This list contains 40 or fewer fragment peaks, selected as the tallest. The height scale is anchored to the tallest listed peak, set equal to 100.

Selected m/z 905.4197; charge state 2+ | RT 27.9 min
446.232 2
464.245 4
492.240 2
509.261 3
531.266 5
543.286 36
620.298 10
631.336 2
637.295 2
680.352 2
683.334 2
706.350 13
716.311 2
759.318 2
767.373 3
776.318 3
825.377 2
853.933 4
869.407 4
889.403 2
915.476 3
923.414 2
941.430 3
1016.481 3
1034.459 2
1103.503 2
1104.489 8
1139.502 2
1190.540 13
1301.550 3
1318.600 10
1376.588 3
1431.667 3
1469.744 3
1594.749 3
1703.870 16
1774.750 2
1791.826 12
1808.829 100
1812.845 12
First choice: ASGYLQSSFYYPNQGK
Posterior probability: 0.99
Calculated mass: 1808.8370 Da
Intensity explained: 39%
Organism: Periconia digitata
Neutral mass: 1808.825 Da
Ion assignments:
543.286 y5+
1190.540 y10+
706.350 y6+
1318.600 y11+
620.298 b6+
1104.489 b10+
869.407 y7+
464.245 a5+
1301.550 y11-NH3+
941.430 b9+
1431.667 y12+
1594.749 y13+
1016.481 y8+
492.240 b5+
923.414 b9-H2O+
446.232 y4+
1103.503 y9+

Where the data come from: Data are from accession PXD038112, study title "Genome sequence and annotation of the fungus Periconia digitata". The sample is from Periconia digitata. Experimental condition: strain: Y3 (CNCM I-4278); material: mycelium. Protein digestion was performed with trypsin. These spectra were measured on timsTOF Pro.